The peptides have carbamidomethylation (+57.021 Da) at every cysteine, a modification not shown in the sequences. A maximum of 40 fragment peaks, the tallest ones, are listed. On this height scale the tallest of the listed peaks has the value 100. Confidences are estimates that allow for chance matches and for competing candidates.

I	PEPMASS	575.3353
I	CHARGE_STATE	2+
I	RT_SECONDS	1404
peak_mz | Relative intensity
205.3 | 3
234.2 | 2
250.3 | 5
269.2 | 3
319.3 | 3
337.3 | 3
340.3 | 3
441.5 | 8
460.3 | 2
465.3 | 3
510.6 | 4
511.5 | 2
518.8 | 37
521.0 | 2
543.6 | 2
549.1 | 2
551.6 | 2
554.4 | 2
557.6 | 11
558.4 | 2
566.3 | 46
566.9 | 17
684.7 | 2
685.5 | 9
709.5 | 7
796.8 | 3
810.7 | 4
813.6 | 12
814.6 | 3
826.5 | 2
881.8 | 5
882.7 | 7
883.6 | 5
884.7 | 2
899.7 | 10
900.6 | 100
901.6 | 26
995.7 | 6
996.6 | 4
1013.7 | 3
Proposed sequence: IK(+8)SQLMTANK(+8), 99%
Modifications: a heavy SILAC label on K2 and a heavy SILAC label on K10
Chemical formula: C36[13C]12H88N10[15N]4O15S
Mass error: +0.2 ppm
Explained intensity: 79%
Organism: Staphylococcus aureus
Assignments: 250.3 -> b2; 269.2 -> y2; 319.3 -> b3-H2O; 337.3 -> b3; 340.3 -> y3; 441.5 -> y4; 465.3 -> b4; 518.8 -> y9^2; 554.4 -> y5-H2O; 566.3 -> parent-H2O^2; 685.5 -> y6; 709.5 -> b6; 810.7 -> b7; 813.6 -> y7; 814.6 -> y7 iso1; 881.8 -> b8; 882.7 -> y8-H2O; 900.6 -> y8; 901.6 -> y8 iso1; 995.7 -> b9; 996.6 -> b9 iso1

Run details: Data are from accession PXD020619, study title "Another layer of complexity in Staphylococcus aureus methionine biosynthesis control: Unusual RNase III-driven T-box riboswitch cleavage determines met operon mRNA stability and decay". This sample is of Staphylococcus aureus subsp. aureus str. Newman origin. The digesting enzyme was trypsin. Fragmented using CID. MS2 resolution: low (0.5 m/z tolerance).